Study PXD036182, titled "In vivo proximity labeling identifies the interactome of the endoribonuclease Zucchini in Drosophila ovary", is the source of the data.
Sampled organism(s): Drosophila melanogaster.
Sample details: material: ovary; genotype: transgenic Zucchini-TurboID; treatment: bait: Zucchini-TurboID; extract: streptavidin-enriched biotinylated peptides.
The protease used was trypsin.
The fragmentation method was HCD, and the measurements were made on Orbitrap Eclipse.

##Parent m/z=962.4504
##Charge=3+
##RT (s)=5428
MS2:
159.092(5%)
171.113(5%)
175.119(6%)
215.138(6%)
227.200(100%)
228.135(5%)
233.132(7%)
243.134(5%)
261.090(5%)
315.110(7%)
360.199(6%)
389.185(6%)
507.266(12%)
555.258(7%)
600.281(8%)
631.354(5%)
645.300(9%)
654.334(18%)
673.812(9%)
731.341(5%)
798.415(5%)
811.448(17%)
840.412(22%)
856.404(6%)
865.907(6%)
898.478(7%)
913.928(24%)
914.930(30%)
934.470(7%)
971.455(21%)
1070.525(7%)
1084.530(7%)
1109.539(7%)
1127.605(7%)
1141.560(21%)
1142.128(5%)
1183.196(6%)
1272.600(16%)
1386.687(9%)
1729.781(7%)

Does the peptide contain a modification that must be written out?
Reportable modification: yes; oxidation on M1 and carbamidomethylation on C14.

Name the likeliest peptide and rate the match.
M[+15.9949]IQQGAVNNSPPSC[+57.0215]LMGLMWFFANR (99%)

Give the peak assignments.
{"175.119": "y1", "360.199": "y3", "507.266": "y4", "654.334": "y5", "840.412": "y6", "971.455": "y7", "1084.530": "y8", "1141.560": "y9", "1272.600": "y10", "1729.781": "y14", "913.928": "y15++", "389.185": "b3", "645.300": "b6", "856.404": "y14-H2O++", "233.132": "a2", "171.113": "internal AV", "228.135": "internal GAV", "555.258": "internal PPSC[+57.0215]L", "159.092": "imm. W"}

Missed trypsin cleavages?
Zero missed sites.

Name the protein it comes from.
Uridine diphosphate glucose pyrophosphatase NUDT14 (CG42813-RA, F2FB73), residues 202 to 226 (not unique: other genes encoding it, 1).

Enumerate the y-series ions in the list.
y1, y3, y4, y5, y6, y7, y8, y9, y10, y14 and y15.

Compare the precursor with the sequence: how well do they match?
Referenced to the computed m/z of 962.4500, the error is +0.4 ppm.